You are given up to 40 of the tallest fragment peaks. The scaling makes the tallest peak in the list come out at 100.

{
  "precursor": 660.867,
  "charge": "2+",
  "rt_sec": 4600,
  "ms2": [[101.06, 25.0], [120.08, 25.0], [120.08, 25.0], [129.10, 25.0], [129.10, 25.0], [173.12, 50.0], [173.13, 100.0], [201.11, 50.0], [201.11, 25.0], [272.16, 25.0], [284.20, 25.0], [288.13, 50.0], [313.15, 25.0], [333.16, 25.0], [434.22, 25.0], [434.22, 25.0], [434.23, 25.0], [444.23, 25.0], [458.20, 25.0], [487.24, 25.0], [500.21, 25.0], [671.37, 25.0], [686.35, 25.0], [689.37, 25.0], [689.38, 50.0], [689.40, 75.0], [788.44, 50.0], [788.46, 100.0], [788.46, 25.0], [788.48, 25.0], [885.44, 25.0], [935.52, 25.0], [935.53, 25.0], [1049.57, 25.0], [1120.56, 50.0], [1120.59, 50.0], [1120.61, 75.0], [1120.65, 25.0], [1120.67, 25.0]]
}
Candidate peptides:
1. TVANFVALATGEK, probability 99%
Backbone bonds with an ion: 6 of 12 | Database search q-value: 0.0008 | Order not shown by the fragments: T1-V2, A7-A9, T10-K13
Peak assignments:
ion	m/z
immonium F	120.08
a_2	173.13
b_3	272.16
y_4	434.22
y_5-H2O	487.24
y_7-H2O	671.37
b_7-NH3	686.35
y_7	689.38
y_8	788.46
y_9	935.52
y_10	1049.57
y_11	1120.59

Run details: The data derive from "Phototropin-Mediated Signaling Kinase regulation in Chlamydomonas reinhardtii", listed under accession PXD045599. Sample from Chlamydomonas reinhardtii. The protease here was trypsin. The mass spectrometer was TripleTOF 5600.